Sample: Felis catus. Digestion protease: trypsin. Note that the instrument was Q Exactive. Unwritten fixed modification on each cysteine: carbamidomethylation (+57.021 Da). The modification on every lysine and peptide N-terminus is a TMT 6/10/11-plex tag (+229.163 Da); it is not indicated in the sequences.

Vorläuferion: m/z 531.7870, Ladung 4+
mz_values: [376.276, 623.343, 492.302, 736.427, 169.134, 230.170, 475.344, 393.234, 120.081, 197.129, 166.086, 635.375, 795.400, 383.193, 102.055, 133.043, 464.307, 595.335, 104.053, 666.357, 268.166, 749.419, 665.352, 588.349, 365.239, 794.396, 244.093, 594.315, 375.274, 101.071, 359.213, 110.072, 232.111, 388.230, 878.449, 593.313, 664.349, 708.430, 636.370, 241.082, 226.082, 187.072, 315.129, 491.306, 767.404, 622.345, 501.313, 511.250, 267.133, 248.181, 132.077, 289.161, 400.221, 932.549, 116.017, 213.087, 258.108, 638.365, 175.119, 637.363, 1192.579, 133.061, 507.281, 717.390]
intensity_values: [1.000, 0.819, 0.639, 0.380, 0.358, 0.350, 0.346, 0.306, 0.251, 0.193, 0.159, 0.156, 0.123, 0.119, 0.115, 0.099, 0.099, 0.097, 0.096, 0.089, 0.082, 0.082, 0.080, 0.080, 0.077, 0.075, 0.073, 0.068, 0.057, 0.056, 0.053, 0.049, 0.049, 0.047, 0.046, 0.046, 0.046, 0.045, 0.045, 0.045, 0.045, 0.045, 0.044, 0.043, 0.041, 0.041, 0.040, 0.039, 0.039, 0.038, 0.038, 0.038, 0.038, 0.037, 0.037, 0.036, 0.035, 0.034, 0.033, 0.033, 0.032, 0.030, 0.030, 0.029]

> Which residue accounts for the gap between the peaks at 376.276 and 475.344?
Measured gap 99.068 versus residue mass 99.068: a match to valine (V).

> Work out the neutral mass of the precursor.
2123.119 Da, obtained as 4 × (m/z − 1.00728).

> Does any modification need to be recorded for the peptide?
No.

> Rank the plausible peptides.
YVMLPVADQENCVK
ID confidence: near certain
Alternative assignments: none close

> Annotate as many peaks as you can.
| m/z | ion |
|---|---|
| 376.276 | y1+ |
| 475.344 | y2+ |
| 635.375 | y3+ |
| 749.419 | y4+ |
| 1192.579 | y8+ |
| 393.234 | b1+ |
| 492.302 | b2+ |
| 623.343 | b3+ |
| 736.427 | b4+ |
| 932.549 | b6+ |
| 365.239 | a1+ |
| 464.307 | a2+ |
| 708.430 | a4+ |
| 169.134 | PV-CO internal |
| 187.072 | AD internal |
| 197.129 | PV internal |
| 244.093 | DQ internal |
| 258.108 | QE internal |
| 268.166 | PVA internal |
| 315.129 | ADQ internal |
| 383.193 | PVAD internal |
| 511.250 | PVADQ internal |
| 101.071 | immonium Q |
| 102.055 | immonium E |
| 104.053 | immonium M |
| 133.043 | immonium C(cam) |
| 230.170 | tag ion |

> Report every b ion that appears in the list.
b1, b2, b3, b4 and b6.

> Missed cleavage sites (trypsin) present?
The peptide contains none.

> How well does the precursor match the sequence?
Since the calculated m/z is 531.7863, the error works out to +1.3 ppm.